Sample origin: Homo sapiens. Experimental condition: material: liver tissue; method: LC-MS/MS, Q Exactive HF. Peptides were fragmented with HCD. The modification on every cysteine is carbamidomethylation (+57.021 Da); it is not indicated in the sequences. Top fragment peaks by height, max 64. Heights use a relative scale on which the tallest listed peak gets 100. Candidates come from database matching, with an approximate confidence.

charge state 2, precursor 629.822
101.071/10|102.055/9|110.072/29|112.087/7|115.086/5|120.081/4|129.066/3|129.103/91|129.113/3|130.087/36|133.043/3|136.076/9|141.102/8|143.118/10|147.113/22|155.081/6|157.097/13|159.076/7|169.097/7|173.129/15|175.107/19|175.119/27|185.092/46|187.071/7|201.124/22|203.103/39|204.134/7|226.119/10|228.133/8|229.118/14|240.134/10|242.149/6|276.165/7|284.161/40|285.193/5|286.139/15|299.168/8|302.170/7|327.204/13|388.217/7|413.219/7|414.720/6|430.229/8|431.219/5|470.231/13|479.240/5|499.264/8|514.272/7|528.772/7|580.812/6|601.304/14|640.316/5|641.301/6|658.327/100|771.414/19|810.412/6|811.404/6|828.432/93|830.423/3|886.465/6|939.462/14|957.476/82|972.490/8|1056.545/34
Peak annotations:
* 175.12 = y1
* 276.17 = y2
* 514.27 = y4
* 601.30 = y5
* 658.33 = y6
* 771.41 = y7
* 828.43 = y8
* 414.72 = y8++
* 957.48 = y9
* 479.24 = y9++
* 1056.55 = y10
* 528.77 = y10++
* 203.10 = b2
* 302.17 = b3
* 431.22 = b4
* 640.32 = y6-H2O
* 641.30 = y6-NH3
* 810.41 = y8-H2O
* 811.40 = y8-NH3
* 939.46 = y9-H2O
* 185.09 = b2-H2O
* 284.16 = b3-H2O
* 470.23 = b5-H2O
* 175.11 = a2
* 159.08 = internal EG-CO
* 173.13 = internal TV-CO
* 187.07 = internal EG
* 201.12 = internal TV
* 228.13 = internal GIG
* 229.12 = internal VE
* 286.14 = internal VEG
* 102.06 = immonium E
* 110.07 = immonium H
* 112.09 = immonium R-NH3
* 129.11 = immonium R
Leading candidate: TTVEGIGSTHTR (99%)
PTMs: none
Theoretical neutral mass: 1257.6313 Da
Taxon: Homo sapiens
Precursor neutral mass: 1257.629 Da